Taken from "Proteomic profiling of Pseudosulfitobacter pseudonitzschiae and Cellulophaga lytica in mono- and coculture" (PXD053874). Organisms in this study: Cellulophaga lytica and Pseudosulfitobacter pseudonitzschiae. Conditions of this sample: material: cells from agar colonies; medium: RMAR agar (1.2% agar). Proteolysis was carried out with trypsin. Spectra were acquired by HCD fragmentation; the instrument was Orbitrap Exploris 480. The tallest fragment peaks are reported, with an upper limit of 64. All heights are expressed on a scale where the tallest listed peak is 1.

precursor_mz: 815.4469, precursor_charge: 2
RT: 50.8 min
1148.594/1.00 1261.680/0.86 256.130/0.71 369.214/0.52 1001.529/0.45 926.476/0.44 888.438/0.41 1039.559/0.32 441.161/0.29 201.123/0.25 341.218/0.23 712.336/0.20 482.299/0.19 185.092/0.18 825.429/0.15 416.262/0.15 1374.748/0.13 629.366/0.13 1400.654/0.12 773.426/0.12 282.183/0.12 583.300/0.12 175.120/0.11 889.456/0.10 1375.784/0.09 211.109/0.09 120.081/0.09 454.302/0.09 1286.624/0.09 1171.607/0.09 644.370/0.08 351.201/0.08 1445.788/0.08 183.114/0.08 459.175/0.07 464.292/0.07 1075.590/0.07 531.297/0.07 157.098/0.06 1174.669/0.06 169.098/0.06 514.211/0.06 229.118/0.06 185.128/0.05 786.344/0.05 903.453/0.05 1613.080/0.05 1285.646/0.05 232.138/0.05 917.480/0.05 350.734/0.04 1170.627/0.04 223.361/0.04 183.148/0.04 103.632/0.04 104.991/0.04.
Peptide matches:
#1 SPAIIFIDEIDAIGR (prob. 99%)
Formula: C74H120N18O23 | Precursor mass error: +1.1 ppm | Cleavages seen: 12 of 14 | Neutral mass: 1628.879 Da | Stretches of unproven order: S1-P2, A12-I13
Assigned peaks: 175.12 is y1, 232.14 is y2, 416.26 is y4, 531.30 is y5, 644.37 is y6, 773.43 is y7, 888.44 is y8, 1001.53 is y9, 1148.59 is y10, 1261.68 is y11, 1374.75 is y12, 1445.79 is y13, 185.09 is b2, 256.13 is b3, 369.21 is b4, 482.30 is b5, 629.37 is b6, 351.20 is b4-H2O, 464.29 is b5-H2O, 157.10 is a2, 341.22 is a4, 454.30 is a5, 169.10 is int(PA), 185.13 is int(AI), 282.18 is int(PAI), 120.08 is immonium F
Apparently also in the isolation window: EVDDMLTLENFFR, 2+, precursor 814.88. Ions: 229.12 is b2, 459.18 is b4, 583.30 is y4, 825.43 is y6, 926.48 is y7, 1039.56 is y8, 1400.65 is y11